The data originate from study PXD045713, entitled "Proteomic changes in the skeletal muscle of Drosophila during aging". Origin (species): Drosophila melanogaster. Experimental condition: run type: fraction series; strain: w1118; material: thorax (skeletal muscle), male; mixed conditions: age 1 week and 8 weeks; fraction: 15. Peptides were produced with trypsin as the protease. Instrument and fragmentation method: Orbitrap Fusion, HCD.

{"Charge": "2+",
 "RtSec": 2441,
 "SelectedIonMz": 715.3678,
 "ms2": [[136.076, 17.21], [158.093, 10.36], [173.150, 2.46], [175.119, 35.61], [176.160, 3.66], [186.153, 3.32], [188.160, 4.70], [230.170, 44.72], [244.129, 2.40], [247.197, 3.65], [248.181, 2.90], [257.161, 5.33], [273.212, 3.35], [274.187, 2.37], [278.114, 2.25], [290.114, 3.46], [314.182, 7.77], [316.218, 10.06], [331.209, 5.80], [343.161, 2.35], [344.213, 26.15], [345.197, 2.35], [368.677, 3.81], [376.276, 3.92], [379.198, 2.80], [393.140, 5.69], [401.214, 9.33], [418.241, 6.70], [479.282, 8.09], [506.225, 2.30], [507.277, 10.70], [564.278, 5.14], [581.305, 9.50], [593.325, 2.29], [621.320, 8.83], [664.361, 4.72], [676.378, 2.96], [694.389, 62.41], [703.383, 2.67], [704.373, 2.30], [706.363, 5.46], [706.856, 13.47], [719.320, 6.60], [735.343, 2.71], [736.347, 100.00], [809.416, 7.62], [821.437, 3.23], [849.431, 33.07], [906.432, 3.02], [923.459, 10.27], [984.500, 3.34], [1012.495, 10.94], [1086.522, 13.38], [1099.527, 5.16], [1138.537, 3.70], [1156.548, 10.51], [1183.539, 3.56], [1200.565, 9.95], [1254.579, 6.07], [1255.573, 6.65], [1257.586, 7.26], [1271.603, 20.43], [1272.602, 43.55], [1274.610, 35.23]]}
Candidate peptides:
1) [+229.1629]-NYNDIYSGVR (confidence 0.99)
Formula: C60[13C]4H97N16[15N]O20
Monoisotopic mass: 1428.7200 Da
Intensity explained: 74%
Order not fixed by the main ion series: none
Annotation: 136.08 imm. Y | 158.09 y1-NH3 | 175.12 y1 | 230.17 intact tag | 244.13 internal-SGV | 257.16 y2-NH3 | 274.19 y2 | 278.11 internal-YN | 314.18 y3-NH3 | 316.22 a1 | 331.21 y3 | 343.16 internal-NDI | 344.21 b1 | 393.14 internal-YND | 401.21 y4-NH3 | 418.24 y4 | 479.28 a2 | 506.23 internal-YNDI | 507.28 b2 | 564.28 y5-NH3 | 581.31 y5 | 593.33 a3 | 621.32 b3 | 676.38 y6-H2O | 694.39 y6 | 706.36 precursor-H2O 2+ | 706.86 precursor-NH3 2+ | 719.32 b4-NH3 | 736.35 b4 | 809.42 y7 | 821.44 a5 | 849.43 b5 | 906.43 y8-NH3 | 923.46 y8 | 984.50 a6 | 1012.50 b6 | 1086.52 y9 | 1099.53 b7 | 1138.54 b8-H2O | 1156.55 b8